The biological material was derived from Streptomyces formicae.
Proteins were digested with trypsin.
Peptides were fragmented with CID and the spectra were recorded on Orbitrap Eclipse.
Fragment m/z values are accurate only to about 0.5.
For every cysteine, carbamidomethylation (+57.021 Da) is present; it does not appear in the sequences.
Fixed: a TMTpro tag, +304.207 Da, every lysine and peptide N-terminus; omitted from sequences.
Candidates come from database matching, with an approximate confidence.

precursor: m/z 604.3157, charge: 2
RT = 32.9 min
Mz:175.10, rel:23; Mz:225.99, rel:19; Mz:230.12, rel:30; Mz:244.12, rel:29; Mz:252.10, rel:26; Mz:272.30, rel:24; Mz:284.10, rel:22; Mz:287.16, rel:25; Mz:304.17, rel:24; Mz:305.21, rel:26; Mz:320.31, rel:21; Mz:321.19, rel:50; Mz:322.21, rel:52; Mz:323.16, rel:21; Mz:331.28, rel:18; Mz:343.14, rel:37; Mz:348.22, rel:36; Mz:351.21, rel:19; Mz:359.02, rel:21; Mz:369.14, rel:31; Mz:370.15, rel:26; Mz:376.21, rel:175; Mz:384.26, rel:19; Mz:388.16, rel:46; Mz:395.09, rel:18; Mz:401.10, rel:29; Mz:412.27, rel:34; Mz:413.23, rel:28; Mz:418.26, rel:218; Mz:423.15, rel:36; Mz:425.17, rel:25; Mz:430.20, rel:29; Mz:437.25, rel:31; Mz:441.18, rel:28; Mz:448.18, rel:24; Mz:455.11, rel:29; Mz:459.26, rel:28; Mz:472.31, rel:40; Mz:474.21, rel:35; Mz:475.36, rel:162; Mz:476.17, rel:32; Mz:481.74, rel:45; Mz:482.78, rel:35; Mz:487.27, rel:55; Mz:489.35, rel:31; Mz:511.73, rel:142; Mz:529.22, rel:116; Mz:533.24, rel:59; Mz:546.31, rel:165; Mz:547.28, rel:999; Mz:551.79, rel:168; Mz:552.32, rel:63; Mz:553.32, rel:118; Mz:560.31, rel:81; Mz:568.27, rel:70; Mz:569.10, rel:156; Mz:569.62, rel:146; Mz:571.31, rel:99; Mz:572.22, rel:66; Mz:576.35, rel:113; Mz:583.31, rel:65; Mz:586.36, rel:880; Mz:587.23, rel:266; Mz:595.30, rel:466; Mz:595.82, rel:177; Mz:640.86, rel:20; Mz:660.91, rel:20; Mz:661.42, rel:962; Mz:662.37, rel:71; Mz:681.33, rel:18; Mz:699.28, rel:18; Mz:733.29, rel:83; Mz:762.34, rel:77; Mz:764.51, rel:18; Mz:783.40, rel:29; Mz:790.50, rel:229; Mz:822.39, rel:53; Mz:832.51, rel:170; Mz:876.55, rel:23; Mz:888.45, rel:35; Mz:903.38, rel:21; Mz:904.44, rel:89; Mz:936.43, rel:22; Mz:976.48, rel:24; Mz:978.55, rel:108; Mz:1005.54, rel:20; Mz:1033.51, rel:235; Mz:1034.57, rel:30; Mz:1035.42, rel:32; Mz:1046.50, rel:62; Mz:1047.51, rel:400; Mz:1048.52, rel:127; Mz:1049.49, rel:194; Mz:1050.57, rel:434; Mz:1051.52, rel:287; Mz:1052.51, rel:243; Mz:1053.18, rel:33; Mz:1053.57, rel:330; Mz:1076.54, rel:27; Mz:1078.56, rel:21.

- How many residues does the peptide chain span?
  A total of 8 residues.

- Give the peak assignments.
  175.10 = y1 | 304.17 = y2 | 418.26 = y3 | 547.28 = y4 | 733.29 = y6 | 832.51 = y7 | 376.21 = b1 | 475.36 = b2 | 546.31 = b3 | 661.42 = b4 | 790.50 = b5 | 904.44 = b6 | 1033.51 = b7 | 287.16 = y2-NH3 | 348.22 = a1 | 876.55 = a6 | 1005.54 = a7 | 595.30 = precursor-H2O^2 | 476.17 = b2+i | 1034.57 = b7+i

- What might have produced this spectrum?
  AVADENER
Confidence in the match: high
Lower-ranked matches: n/a